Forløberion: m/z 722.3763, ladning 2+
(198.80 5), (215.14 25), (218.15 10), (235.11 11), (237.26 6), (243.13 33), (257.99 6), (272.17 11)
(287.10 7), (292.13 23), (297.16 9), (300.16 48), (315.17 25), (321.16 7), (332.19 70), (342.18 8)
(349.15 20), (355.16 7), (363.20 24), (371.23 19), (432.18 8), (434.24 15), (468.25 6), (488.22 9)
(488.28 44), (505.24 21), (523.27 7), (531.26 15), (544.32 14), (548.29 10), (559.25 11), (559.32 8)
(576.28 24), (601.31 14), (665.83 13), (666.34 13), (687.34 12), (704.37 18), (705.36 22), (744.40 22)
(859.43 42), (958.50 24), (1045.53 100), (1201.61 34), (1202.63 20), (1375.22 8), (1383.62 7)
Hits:
1) IEGVSVDAESGKPR, probability 99%
Elemental formula: C60H102N18O23
Calculated mass: 1442.7365 Da
Precursor mass error: +1.1 ppm
Matched intensity: 44%
Backbone bonds with an ion: 9 of 13
Protein: Pyruvate carboxylase c-terminal domain (pycA, O67484)
Protein's organism: Aquifex aeolicus
Observed mass: 1442.738 Da
Order taken from the database: A8-E9, S10-K12, P13-R14
Peak annotations:
m/z 1045.53: y10
m/z 300.16: b3
m/z 859.43: y8
m/z 1201.61: y12
m/z 243.13: b2
m/z 215.14: a2
m/z 958.50: y9
m/z 744.40: y7
m/z 544.32: y5
m/z 601.31: y12++
m/z 666.34: y13++ isotope
m/z 665.83: y13++
m/z 272.17: y2
m/z 523.27: y10++
m/z 468.25: b5-H2O

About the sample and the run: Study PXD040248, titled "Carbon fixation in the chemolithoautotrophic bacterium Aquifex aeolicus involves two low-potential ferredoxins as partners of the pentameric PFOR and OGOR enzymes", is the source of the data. Source species: Aquifex aeolicus. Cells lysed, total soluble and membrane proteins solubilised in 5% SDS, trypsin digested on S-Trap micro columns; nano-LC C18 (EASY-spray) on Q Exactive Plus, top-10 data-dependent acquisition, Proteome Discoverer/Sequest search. Experimental condition: strain: VF5; material: cells; medium: SME mineral medium with thiosulfate under H2/CO2; time: late exponential phase; extract: total protein extract (5% SDS), S-Trap digestion. Cleaved with trypsin. Acquired with HCD fragmentation.